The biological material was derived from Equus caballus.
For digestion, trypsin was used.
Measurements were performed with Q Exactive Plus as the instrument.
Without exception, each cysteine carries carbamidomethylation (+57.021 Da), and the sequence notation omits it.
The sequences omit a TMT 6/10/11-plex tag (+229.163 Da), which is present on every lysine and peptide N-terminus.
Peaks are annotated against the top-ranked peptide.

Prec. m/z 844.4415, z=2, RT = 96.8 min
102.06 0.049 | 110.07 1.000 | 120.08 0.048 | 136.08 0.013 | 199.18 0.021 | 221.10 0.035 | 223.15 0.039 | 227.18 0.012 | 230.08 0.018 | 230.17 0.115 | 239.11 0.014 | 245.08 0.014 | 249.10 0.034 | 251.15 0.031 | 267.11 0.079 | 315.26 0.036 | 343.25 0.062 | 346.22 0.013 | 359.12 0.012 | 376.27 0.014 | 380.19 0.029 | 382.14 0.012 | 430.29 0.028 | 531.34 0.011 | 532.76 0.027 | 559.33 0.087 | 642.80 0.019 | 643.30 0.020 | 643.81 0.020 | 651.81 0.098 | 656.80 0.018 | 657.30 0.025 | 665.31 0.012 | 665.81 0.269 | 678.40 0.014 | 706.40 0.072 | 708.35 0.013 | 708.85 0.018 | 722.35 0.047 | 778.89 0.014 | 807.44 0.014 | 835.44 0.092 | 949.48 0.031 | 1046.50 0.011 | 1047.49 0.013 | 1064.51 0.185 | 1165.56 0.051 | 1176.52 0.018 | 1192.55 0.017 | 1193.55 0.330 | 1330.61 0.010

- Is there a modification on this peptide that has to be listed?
  Negative.

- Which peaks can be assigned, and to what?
  * 343.25 = b1
* 430.29 = b2
* 559.33 = b3
* 706.40 = b4
* 835.44 = b5
* 949.48 = b6
* 1064.51 = b7
* 1193.55 = b8
* 1330.61 = b9
* 665.81 = b9^2+
* 722.35 = b10^2+
* 778.89 = b11^2+
* 227.18 = y2-18
* 1046.50 = b7-18
* 1047.49 = b7-17
* 1176.52 = b8-17
* 656.80 = b9-18^2+
* 657.30 = b9-17^2+
* 315.26 = a1
* 531.34 = a3
* 678.40 = a4
* 807.44 = a5
* 1165.56 = a8
* 223.15 = int(HI-28)
* 230.08 = int(ND)
* 239.11 = int(EH-28)
* 245.08 = int(DE)
* 249.10 = int(EH-18)
* 251.15 = int(HI)
* 267.11 = int(EH)
* 359.12 = int(END)
* 380.19 = int(EHI)
* 382.14 = int(DEH)
* 102.06 = immonium E
* 110.07 = immonium H
* 120.08 = immonium F
* 230.17 = cleaved tag

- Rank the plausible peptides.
  ISEFENDEHIIL
ID confidence: 0.99

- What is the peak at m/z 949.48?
  m/z 949.48 is b6: the first 6 residues (ISEFEN), charge 1+.

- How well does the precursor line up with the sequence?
  The m/z should be 844.4407 in theory, so the error is +1.0 ppm.

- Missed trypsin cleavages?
  Zero.